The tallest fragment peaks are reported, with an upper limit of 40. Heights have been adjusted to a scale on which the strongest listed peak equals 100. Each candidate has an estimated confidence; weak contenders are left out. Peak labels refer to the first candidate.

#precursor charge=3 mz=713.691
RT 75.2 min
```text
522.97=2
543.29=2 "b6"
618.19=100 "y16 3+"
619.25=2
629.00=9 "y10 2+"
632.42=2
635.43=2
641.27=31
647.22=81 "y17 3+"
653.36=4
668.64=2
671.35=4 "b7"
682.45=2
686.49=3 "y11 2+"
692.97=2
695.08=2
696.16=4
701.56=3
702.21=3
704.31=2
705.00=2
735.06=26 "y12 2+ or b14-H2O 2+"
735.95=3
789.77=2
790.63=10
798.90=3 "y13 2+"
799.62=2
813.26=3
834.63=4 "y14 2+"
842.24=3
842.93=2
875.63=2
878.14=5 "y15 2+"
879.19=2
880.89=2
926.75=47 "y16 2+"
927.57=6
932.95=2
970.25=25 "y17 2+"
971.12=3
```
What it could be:
#1 SLSPSAQPDPDMFLHIVER 0.99
Modified residues: none
Chemical formula: C94H147N25O30S
Calculated mass: 2138.0466 Da
Matched intensity: 75%
Protein match: Gamma-aminobutyrate metabolism dehydratase/isomerase [includes: 4-hydroxybutyryl-coa dehydratase vinylacetyl-coa-delta-isomerase] (abfD, Q185L4)
Organism: Clostridioides difficile
Measured neutral mass: 2138.051 Da
Order not fixed by the main ion series: S1-L2, P10-R19

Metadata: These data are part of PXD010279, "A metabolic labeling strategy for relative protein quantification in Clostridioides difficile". The sample comes from Clostridioides difficile 630. Sample conditions: strain: 630Δerm; material: cells; extract: cytosolic protein fraction; medium: brain heart infusion (BHI) complex medium; time: late exponential phase; internal standard: 15N-labelled cells grown on 15N-CDCM. The proteins underwent trypsin digestion. The instrument in this experiment was LTQ Orbitrap Velos; ions were fragmented by CID. Low-resolution MS/MS; allow 0.5 m/z on fragment masses.